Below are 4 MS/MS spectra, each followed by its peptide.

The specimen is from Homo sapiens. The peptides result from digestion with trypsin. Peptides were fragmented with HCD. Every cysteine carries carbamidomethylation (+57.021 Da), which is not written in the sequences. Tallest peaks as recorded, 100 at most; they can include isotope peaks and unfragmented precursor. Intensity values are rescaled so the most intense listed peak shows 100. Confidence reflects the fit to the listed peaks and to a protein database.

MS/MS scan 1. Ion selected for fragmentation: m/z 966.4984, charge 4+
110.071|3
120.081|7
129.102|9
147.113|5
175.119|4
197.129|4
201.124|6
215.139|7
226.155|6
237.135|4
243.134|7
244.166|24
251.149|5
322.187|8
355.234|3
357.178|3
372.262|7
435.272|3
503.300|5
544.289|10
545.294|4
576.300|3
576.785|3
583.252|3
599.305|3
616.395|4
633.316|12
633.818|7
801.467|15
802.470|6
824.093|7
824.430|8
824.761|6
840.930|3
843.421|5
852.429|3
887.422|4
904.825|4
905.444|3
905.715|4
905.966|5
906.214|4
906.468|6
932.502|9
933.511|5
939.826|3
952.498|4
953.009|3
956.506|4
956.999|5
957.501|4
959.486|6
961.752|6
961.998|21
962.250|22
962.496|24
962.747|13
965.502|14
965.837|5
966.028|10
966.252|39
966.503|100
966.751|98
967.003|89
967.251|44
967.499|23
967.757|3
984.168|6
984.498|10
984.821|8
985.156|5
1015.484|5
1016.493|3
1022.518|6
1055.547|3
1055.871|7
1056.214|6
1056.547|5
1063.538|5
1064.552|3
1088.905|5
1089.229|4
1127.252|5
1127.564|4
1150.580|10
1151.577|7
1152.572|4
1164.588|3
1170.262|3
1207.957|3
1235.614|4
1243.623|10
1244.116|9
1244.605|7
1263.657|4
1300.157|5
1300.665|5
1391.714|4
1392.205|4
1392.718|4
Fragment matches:
  110.071 imm(H)
  129.102 y1-H2O
  147.113 y1
  201.124 int. VT
  215.139 a2
  226.155 y2-H2O
  243.134 b2
  244.166 y2
  251.149 int. LH
  355.234 y3-NH3
  357.178 int. IQD
  372.262 y3
  503.300 y4
  583.252 int. PQGGQD
  599.305 b5
  616.395 y5
  801.467 y7
  802.470 y7 isotope
  824.093 y23+++
  824.430 y23+++ isotope
  824.761 y23+++ 2nd isotope
  905.715 y33++++
  905.966 y33++++ isotope
  906.214 y33++++ 2nd isotope
  906.468 y33++++ 3rd isotope
  932.502 y8
  933.511 y8 isotope
  952.498 b17++
  961.752 precursor-H2O++++
  961.998 precursor-NH3++++
  962.250 precursor-NH3++++ isotope
  962.496 precursor-NH3++++ 2nd isotope
  962.747 precursor-NH3++++ 3rd isotope
  966.252 precursor++++
  966.503 precursor++++ isotope
  966.751 precursor++++ 2nd isotope
  967.003 precursor++++ 3rd isotope
  984.168 y27+++
  984.498 y27+++ isotope
  1055.547 y29+++
  1063.538 y9
  1150.580 y10
  1151.577 y10 isotope
  1152.572 y10 2nd isotope
  1243.623 b23++
  1244.116 b23++ isotope
  1263.657 y11
  1300.157 b24++
  1300.665 b24++ isotope
  1391.714 b26-NH3++
  1392.205 b26-NH3++ isotope
  1392.718 b26-NH3++ 2nd isotope
Top hit: EIIQDVTLHDLDVANARPQGGQDILSMMGQLMKPK at M+1, 0.90
Protein's organism: Homo sapiens

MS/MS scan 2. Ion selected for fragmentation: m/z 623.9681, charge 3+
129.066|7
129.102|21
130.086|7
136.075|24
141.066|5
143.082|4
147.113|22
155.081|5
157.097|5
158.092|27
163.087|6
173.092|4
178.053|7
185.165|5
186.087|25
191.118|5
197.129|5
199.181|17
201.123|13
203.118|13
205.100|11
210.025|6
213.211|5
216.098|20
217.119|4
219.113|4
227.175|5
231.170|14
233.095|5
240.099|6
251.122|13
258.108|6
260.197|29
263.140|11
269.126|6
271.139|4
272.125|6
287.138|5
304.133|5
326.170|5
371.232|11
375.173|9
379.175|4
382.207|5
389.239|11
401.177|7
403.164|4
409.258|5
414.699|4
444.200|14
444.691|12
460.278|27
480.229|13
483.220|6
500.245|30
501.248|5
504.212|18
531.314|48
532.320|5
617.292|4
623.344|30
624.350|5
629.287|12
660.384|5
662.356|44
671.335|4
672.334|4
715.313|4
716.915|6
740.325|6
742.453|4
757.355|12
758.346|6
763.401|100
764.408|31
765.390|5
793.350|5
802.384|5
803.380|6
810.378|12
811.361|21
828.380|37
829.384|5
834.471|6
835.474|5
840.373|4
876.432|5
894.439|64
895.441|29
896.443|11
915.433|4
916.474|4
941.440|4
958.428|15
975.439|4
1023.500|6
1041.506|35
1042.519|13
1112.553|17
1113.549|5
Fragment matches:
  129.102 y1-H2O
  130.086 y1-NH3
  143.082 int. AA
  147.113 y1
  155.081 int. AT-H2O
  158.092 a2
  173.092 int. AT
  186.087 b2
  191.118 int. AF-CO
  205.100 int. MT-CO
  216.098 int. TN
  219.113 int. AF
  233.095 int. MT
  240.099 int. EQ-H2O
  258.108 int. EQ
  260.197 y2
  269.126 b3-H2O
  272.125 int. AAE
  287.138 b3
  304.133 int. TMA
  371.232 y3-H2O
  382.207 y7++
  389.239 y3
  401.177 b4
  403.164 int. MAAE
  460.278 y4
  483.220 b5-NH3
  500.245 b5
  501.248 b5 isotope
  531.314 y5
  532.320 y5 isotope
  629.287 b6
  662.356 y6
  740.325 b7-NH3
  757.355 b7
  763.401 y7
  764.408 y7 isotope
  810.378 b8-H2O
  811.361 b8-NH3
  828.380 b8
  829.384 b8 isotope
  876.432 y8-H2O
  894.439 y8
  895.441 y8 isotope
  896.443 y8 2nd isotope
  958.428 b9-NH3
  975.439 b9
  1023.500 y9-H2O
  1041.506 y9
  1112.553 y10
  1113.549 y10 isotope
Top hit: NATNVEQAFMTMAAEIK at M+1, 0.90

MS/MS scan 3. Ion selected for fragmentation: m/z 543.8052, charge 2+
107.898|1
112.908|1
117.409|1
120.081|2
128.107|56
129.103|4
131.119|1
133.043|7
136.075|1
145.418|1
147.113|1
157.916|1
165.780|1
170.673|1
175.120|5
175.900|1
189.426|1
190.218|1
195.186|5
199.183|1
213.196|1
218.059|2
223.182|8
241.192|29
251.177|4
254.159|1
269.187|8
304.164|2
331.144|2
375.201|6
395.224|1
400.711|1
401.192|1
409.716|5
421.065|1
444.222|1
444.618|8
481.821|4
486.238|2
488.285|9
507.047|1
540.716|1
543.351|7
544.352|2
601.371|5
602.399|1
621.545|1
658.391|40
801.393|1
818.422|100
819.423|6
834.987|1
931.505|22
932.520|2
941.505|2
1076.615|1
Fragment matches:
  128.107 a1
  133.043 imm(C(cam))
  175.120 y1
  218.059 int. CG
  241.192 a2
  251.177 b2-H2O
  269.187 b2
  304.164 y2
  331.144 int. LCG
  375.201 y3
  400.711 y7-H2O++
  409.716 y7++
  486.238 b4
  488.285 y4
  601.371 y5
  658.391 y6
  801.393 y7-NH3
  818.422 y7
  819.423 y7 isotope
  931.505 y8
Top hit: [Acetyl]-LLCGLLAER, 0.99
Precursor mass error: +5.1 ppm
Protein's organism: Homo sapiens

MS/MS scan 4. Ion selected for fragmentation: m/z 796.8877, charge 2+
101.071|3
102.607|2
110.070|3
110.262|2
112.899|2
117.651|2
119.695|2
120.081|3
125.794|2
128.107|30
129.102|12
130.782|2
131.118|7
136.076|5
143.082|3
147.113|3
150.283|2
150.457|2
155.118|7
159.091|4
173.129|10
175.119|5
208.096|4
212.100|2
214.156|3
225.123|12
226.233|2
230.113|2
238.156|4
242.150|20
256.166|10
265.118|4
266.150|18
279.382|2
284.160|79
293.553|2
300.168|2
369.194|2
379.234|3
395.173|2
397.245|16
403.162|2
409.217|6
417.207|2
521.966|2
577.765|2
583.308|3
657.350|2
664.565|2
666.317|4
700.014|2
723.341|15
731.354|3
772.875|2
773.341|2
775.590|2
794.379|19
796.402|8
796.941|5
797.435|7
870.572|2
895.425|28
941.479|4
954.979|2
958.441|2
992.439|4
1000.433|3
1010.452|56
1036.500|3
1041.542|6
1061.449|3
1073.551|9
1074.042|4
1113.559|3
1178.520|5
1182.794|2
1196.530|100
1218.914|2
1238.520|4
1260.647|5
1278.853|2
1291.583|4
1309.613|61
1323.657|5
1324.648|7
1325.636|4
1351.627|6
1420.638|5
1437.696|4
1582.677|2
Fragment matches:
  101.071 imm(Q)
  120.081 imm(F)
  128.107 a1
  159.091 imm(W)
  175.119 y1
  214.156 int. QI-CO
  230.113 int. TAG
  242.150 int. QI
  256.166 a2
  266.150 b2-H2O
  284.160 b2
  300.168 int. IW
  379.234 b3-H2O
  397.245 b3
  403.162 int. WDT
  409.217 y3
  666.317 y5
  723.341 y6
  794.379 y7
  895.425 y8
  992.439 y9-H2O
  1010.452 y9
  1178.520 y10-H2O
  1196.530 y10
  1309.613 y11
  1420.638 y12-NH3
Top hit: [Acetyl]-LQIWDTAGQESFR, 0.99
Precursor mass error: -1.4 ppm